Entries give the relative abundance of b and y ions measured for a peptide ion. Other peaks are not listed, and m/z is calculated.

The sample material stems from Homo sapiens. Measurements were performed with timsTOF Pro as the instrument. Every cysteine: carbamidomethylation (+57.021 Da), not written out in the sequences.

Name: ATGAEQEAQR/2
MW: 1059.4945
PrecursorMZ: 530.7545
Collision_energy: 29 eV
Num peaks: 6
430.193 68 b5
503.257 42 y4
631.316 100 y5
760.358 30 y6
831.396 54 y7
888.417 68 y8

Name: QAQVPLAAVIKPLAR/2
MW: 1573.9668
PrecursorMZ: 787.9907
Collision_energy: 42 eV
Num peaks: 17
328.162 80 b3
427.230 50 b4
456.293 40 y4
524.283 29 b5
584.388 100 y5
637.367 20 b6
697.472 61 y6
708.404 42 b7
779.441 41 b8
796.540 88 y7
867.577 80 y8
938.615 35 y9
991.594 43 b10
1051.699 31 y10
1148.751 81 y11
1247.820 25 y12
1446.916 28 y14

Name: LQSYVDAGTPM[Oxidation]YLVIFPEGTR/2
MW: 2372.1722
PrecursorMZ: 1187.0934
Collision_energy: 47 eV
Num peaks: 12
492.245 25 b4
559.283 64 y5
706.341 55 b6
706.352 94 y6
777.378 72 b7
819.436 100 y7
834.399 72 b8
918.504 63 y8
935.447 90 b9
1031.588 70 y9
1194.652 42 y10
1667.846 97 y15

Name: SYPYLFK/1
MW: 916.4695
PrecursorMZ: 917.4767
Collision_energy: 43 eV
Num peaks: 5
348.155 100 b3
407.265 66 y3
511.219 45 b4
570.329 78 y4
624.303 52 b5

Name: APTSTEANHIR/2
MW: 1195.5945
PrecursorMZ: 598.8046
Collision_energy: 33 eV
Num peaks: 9
425.262 57 y3
539.305 73 y4
587.267 27 b6
610.342 43 y5
739.385 55 y6
840.432 100 y7
927.464 54 y8
1028.512 28 y9
1125.565 30 y10

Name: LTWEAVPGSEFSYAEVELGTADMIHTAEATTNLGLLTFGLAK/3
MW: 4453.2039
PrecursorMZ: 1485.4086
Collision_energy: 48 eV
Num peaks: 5
530.261 78 b4
601.298 100 b5
700.366 59 b6
749.456 51 y7
1692.855 44 y32^2+

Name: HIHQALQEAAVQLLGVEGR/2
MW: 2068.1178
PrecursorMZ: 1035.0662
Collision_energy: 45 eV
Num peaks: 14
232.140 100 y2
460.251 77 y4
517.273 54 y5
630.357 38 y6
700.389 72 b6
743.441 42 y7
828.448 36 b7
871.500 41 y8
957.490 93 b8
970.568 36 y9
1028.527 44 b9
1099.564 66 b10
1112.642 69 y11
1369.743 41 y13

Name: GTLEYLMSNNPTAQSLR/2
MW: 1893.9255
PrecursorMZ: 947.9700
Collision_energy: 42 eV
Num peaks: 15
375.235 48 y3
401.203 61 b4
503.294 46 y4
564.266 32 b5
677.350 19 b6
772.431 100 y7
886.474 62 y8
1000.517 40 y9
1009.466 34 b9
1087.549 47 y10
1123.509 49 b10
1218.590 45 y11
1331.674 28 y12
1392.646 60 b13
1494.737 22 y13

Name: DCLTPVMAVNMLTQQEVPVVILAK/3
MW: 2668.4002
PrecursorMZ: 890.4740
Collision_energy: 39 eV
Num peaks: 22
276.065 66 b2
331.234 45 y3
389.149 26 b3
444.318 45 y4
490.197 84 b4
543.386 30 y5
548.342 100 y10^2+
686.318 30 b6
739.508 33 y7
784.958 36 y14^2+
838.576 33 y8
888.395 12 b8
967.619 21 y9
992.552 73 y18^2+
1090.613 42 y20^2+
1095.677 48 y10
1101.507 16 b10
1141.137 41 y21^2+
1223.736 13 y11
1232.547 4 b11
1324.783 27 y12
1345.631 20 b12

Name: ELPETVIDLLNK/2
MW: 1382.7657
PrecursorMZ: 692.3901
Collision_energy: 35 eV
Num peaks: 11
261.156 100 y2
374.240 23 y3
469.229 55 b4
487.324 66 y4
602.351 29 y5
715.435 87 y6
814.503 43 y7
915.551 39 y8
1010.540 54 b9
1044.594 51 y9
1141.646 44 y10

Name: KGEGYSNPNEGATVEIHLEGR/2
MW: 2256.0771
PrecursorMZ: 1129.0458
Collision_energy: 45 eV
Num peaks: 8
232.140 100 y2
736.326 72 b7
947.422 52 b9
1076.464 60 b10
1124.606 64 y10
1181.627 69 y11
1404.639 55 b14
1533.682 75 b15

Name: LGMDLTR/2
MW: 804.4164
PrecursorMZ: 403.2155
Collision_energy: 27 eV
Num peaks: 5
276.167 63 y2
389.251 37 y3
504.278 58 y4
635.318 48 y5
692.340 100 y6